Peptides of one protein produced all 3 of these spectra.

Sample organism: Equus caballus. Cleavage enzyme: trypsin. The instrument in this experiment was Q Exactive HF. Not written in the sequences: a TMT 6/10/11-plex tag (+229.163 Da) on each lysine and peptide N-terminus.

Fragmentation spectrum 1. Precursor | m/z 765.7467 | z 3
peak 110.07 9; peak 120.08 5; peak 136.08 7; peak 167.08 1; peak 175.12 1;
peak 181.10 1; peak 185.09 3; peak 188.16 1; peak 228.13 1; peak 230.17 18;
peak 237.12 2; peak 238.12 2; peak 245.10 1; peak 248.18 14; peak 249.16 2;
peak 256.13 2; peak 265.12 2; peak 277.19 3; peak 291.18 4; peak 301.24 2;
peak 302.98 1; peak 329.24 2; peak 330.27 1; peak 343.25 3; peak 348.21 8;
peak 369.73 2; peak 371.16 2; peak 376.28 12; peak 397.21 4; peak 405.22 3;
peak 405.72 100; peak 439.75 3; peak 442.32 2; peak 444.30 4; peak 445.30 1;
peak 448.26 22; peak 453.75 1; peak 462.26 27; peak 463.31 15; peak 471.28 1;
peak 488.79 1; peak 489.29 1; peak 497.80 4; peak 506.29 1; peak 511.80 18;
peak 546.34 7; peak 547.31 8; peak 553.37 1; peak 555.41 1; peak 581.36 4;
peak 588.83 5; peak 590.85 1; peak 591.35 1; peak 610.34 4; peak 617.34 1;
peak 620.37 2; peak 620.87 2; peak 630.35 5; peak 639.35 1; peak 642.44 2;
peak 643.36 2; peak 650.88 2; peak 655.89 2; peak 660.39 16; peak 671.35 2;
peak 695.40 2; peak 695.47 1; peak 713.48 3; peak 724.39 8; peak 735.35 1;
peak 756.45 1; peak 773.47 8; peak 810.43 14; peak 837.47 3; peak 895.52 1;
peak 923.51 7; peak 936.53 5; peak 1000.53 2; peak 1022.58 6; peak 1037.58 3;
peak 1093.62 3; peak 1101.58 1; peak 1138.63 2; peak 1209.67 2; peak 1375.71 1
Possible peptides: {"LTHNDIVATTYLNM[Oxidation]SK": 0.99}
Fragment annotation: 376.28 is y1 +K; 463.31 is y2 +S; 610.34 is y3 +M[Oxidation]; 724.39 is y4 +N; 837.47 is y5 +L; 1000.53 is y6 +Y; 1101.58 is y7 +T; 343.25 is b1 +L; 444.30 is b2 +T; 581.36 is b3 +H; 291.18 is b3++; 695.40 is b4 +N; 348.21 is b4++; 810.43 is b5 +D; 405.72 is b5++; 923.51 is b6 +I; 462.26 is b6++; 1022.58 is b7 +V; 511.80 is b7++; 1093.62 is b8 +A; 547.31 is b8++; 445.30 is y2-H2O; 546.34 is y3-CH4SO; 660.39 is y4-CH4SO; 773.47 is y5-CH4SO; 936.53 is y6-CH4SO; 1037.58 is y7-CH4SO; 1138.63 is y8-CH4SO; 1209.67 is y9-CH4SO; 397.21 is b5-NH3++; 453.75 is b6-NH3++; 588.83 is b9-H2O++; 639.35 is b10-H2O++; 553.37 is a3; 895.52 is a6; 228.13 is internal LN; 237.12 is internal TY-CO; 265.12 is internal TY; 110.07 is imm. H; 136.08 is imm. Y; 230.17 is tag ion

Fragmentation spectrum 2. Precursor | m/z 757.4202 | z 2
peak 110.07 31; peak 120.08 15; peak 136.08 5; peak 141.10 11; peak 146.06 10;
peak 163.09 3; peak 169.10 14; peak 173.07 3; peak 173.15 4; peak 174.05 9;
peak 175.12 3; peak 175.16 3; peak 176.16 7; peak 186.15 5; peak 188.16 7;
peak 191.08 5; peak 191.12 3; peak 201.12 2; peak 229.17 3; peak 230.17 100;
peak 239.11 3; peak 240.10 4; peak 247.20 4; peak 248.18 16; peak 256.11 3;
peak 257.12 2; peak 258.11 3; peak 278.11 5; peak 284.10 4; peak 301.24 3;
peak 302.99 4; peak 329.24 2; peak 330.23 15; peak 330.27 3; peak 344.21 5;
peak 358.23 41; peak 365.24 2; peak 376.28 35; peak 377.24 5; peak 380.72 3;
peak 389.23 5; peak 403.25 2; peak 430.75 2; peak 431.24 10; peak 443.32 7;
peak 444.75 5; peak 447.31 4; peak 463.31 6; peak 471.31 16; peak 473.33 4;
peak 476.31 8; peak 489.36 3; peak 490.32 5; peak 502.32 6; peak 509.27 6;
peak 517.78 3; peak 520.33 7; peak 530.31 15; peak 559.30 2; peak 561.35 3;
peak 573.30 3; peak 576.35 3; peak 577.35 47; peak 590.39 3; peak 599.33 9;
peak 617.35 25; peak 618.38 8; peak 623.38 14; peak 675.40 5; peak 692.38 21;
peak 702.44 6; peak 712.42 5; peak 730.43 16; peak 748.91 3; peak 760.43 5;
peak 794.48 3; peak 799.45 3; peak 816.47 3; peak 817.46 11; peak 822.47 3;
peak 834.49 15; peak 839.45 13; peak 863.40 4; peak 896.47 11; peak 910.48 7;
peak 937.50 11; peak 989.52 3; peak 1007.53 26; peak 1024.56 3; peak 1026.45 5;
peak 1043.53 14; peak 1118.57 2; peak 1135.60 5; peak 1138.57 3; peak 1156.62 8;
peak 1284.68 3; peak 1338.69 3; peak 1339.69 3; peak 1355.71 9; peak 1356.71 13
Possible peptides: {"QIFGFDSNK": 0.99}
Fragment annotation: 376.28 is y1 +K; 490.32 is y2 +N; 577.35 is y3 +S; 692.38 is y4 +D; 839.45 is y5 +F; 896.47 is y6 +G; 1043.53 is y7 +F; 1156.62 is y8 +I; 358.23 is b1 +Q; 471.31 is b2 +I; 618.38 is b3 +F; 675.40 is b4 +G; 822.47 is b5 +F; 937.50 is b6 +D; 1138.57 is b8 +SN; 330.23 is a1; 443.32 is a2; 590.39 is a3; 794.48 is a5; 748.91 is prec-NH3++; 120.08 is imm. F; 230.17 is tag ion

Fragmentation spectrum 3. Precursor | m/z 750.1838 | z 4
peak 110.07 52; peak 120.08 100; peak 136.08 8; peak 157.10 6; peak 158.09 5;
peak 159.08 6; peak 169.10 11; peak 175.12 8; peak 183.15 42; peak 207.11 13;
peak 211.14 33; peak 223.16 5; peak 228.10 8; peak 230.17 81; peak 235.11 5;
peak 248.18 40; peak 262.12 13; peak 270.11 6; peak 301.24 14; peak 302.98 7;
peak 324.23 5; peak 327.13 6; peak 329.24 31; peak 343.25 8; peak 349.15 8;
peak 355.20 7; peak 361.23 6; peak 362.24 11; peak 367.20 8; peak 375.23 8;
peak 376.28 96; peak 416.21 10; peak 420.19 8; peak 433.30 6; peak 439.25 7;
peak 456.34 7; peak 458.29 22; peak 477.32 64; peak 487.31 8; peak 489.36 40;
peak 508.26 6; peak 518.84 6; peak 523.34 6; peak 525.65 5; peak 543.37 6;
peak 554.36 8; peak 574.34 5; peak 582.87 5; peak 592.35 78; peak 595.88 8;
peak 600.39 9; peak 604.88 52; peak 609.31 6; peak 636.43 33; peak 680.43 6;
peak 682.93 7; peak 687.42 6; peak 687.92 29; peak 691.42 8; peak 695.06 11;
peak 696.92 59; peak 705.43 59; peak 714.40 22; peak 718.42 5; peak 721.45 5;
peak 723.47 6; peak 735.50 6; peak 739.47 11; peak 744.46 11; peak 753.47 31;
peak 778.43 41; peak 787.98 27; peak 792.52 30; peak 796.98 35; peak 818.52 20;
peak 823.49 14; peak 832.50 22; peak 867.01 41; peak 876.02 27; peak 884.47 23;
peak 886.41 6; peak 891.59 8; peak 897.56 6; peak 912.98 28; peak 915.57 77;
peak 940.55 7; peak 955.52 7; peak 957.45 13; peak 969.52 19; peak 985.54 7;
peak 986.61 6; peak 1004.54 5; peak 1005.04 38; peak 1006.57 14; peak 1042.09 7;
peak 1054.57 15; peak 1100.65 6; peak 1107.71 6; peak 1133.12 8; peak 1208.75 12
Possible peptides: {"VPLREVLATPSLSASFNAPLLDTK": 0.99}
Fragment annotation: 376.28 is y1 +K; 477.32 is y2 +T; 592.35 is y3 +D; 705.43 is y4 +L; 818.52 is y5 +L; 915.57 is y6 +P; 458.29 is y6++; 986.61 is y7 +A; 1100.65 is y8 +N; 329.24 is b1 +V; 518.84 is b7++; 1107.71 is b8 +A; 554.36 is b8++; 1208.75 is b9 +T; 604.88 is b9++; 696.92 is b11++ +PS; 753.47 is b12++ +L; 796.98 is b13++ +S; 832.50 is b14++ +A; 876.02 is b15++ +S; 1006.57 is b17++ +FN; 1042.09 is b18++ +A; 574.34 is y3-H2O; 687.42 is y4-H2O; 897.56 is y6-H2O; 595.88 is b9-H2O++; 687.92 is b11-H2O++; 744.46 is b12-H2O++; 787.98 is b13-H2O++; 823.49 is b14-H2O++; 867.01 is b15-H2O++; 940.55 is b16-H2O++; 301.24 is a1; 159.08 is internal SA; 169.10 is internal AP; 183.15 is internal PL-CO; 207.11 is internal SF-CO; 211.14 is internal PL; 235.11 is internal SF; 262.12 is internal FN; 324.23 is internal PLL; 349.15 is internal SFN; 420.19 is internal ASFN; 439.25 is internal PLLD; 120.08 is imm. F; 230.17 is tag ion

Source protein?
Dysferlin (DYSF, A0A9L0R8C2).